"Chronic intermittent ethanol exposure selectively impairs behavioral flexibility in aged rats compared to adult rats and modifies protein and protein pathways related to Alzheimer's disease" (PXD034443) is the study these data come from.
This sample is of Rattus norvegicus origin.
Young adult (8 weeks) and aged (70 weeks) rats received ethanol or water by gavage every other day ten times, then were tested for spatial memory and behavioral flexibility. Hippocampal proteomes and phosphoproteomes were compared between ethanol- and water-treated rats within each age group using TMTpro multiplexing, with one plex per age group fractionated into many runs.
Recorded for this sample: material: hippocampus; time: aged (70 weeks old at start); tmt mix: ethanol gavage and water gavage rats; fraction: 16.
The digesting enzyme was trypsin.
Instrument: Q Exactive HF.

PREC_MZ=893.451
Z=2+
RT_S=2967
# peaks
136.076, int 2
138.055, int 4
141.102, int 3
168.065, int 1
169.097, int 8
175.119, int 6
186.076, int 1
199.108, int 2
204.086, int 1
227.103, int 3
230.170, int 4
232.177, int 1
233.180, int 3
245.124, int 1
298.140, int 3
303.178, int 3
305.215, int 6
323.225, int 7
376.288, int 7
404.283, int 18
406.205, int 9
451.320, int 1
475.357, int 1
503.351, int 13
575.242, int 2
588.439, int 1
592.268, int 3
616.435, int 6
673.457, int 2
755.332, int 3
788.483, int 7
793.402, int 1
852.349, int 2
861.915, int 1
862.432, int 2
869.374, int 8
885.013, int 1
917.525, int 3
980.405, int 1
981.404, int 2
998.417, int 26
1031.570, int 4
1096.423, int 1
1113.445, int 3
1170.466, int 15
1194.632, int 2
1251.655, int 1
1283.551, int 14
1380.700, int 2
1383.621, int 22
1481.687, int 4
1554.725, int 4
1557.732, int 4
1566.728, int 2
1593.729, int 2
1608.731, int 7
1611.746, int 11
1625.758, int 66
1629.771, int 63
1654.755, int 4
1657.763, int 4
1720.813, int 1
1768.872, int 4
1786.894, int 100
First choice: (+304.21)-VVIGDENYGEGSSR 99%
Formula: C69[13C]7H121N19[15N]2O28; Bond coverage: 11 of 13; Protein: Aconitate hydratase, mitochondrial (Aco2, Q9ER34); Protein positions: 658-671; Termini: one end was not made by the enzyme; Order not shown by the fragments: G11-S13
Interpreted peaks:
998.417 → y9
404.283 → b1
1170.466 → y11
1283.551 → y12
503.351 → b2
406.205 → y4
869.374 → y8
788.483 → b5
376.288 → a1
305.215 → cleaved tag
616.435 → b3
175.119 → y1
1031.570 → b7
1113.445 → y10
755.332 → y7
592.268 → y6
917.525 → b6
1194.632 → b8
852.349 → y8-NH3
1380.700 → b10
136.076 → imm(Y)
575.242 → y6-NH3
673.457 → b4
245.124 → y2-NH3
980.405 → y9-H2O
1096.423 → y10-NH3
475.357 → a2
588.439 → a3
1251.655 → b9